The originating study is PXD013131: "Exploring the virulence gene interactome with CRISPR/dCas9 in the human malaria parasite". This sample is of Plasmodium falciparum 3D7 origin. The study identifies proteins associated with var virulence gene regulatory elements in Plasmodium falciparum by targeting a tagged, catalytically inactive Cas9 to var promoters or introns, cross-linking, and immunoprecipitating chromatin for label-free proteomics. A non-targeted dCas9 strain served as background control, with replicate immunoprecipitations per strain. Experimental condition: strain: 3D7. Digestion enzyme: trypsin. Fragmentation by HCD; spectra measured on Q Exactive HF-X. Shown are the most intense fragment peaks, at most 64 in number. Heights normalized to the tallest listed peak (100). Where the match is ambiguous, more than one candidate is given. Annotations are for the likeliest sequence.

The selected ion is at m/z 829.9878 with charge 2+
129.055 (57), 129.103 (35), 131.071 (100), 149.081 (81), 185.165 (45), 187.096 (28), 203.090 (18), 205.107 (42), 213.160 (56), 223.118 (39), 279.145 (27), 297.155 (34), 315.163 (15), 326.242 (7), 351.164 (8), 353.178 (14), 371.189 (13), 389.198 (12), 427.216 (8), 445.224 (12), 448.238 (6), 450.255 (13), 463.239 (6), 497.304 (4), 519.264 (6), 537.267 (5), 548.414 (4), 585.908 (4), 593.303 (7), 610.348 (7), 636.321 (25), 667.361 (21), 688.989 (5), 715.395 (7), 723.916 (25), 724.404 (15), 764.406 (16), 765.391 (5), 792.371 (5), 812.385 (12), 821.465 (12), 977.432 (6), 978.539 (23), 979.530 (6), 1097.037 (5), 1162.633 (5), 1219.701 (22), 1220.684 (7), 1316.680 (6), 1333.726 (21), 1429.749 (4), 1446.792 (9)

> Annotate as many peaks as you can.
450.26 [y4], 636.32 [y6], 764.41 [y7], 978.54 [y9], 1219.70 [y11], 610.35 [y11++], 1333.73 [y12], 667.36 [y12++], 1446.79 [y13], 723.92 [y13++], 213.16 [b2], 326.24 [b3], 497.30 [b5], 129.10 [y1-H2O], 1316.68 [y12-NH3], 715.40 [y13-NH3++], 185.17 [a2], 821.47 [precursor-NH3++], 297.16 [internal KGE-H2O], 315.16 [internal KGE]

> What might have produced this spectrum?
LVINGK[Propionyl]TLKGETTTK
ID confidence: 0.90

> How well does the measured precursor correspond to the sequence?
A theoretical m/z of 829.9880 puts the error at -0.2 ppm.

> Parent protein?
Immunoglobulin G-binding protein G (spg, P06654, Streptococcus sp.), residues 301 to 315.

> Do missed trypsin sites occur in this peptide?
1, located after K9.

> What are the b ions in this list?
b2, b3 and b5.